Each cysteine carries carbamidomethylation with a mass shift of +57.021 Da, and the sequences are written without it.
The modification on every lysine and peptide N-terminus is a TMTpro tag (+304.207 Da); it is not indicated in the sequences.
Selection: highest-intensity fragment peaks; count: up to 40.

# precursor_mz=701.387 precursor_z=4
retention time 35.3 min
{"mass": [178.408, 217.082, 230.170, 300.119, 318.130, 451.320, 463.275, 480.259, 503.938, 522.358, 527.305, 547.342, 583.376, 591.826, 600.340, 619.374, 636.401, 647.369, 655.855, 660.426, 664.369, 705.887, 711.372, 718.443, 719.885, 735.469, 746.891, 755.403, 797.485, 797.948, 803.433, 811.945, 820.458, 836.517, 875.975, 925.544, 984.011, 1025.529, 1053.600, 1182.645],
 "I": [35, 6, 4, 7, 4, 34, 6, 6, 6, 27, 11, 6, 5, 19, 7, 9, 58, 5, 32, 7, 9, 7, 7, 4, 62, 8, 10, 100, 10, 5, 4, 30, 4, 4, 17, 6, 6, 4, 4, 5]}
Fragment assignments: [(451.320, "y1+"), (522.358, "y2+"), (636.401, "y3+"), (735.469, "y4+"), (836.517, "y5+"), (647.369, "y9++"), (547.342, "b2+"), (660.426, "b3+"), (797.485, "b4+"), (925.544, "b5+"), (463.275, "b5++"), (1053.600, "b6+"), (527.305, "b6++"), (1182.645, "b7+"), (591.826, "b7++"), (655.855, "b8++"), (719.885, "b9++"), (755.403, "b10++"), (811.945, "b11++"), (875.975, "b12++"), (984.011, "b14++"), (619.374, "y3-NH3+"), (718.443, "y4-NH3+"), (711.372, "b9-NH3++"), (746.891, "b10-NH3++"), (803.433, "b11-NH3++"), (1025.529, "b15-H2O++"), (217.082, "int. TD"), (300.119, "int. TDT-H2O"), (318.130, "int. TDT")]
Proposed peptide: LELHQQEQQALQTDTVNAK (confidence 0.99)
Modifications: only the fixed ones | Calculated mass: 2801.5169 Da | Bonds covered: 16 of 18 | Order not shown by the fragments: L1-E2, T13-D14

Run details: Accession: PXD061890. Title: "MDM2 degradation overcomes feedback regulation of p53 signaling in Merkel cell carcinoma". Species sampled: Homo sapiens. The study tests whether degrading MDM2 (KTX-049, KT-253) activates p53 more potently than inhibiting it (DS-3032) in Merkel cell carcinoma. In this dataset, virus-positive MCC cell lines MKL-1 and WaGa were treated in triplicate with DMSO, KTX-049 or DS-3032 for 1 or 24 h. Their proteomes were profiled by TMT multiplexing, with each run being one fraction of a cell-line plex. Proteolysis was carried out with trypsin. Precursors were fragmented using HCD; instrument: Orbitrap Fusion Lumos.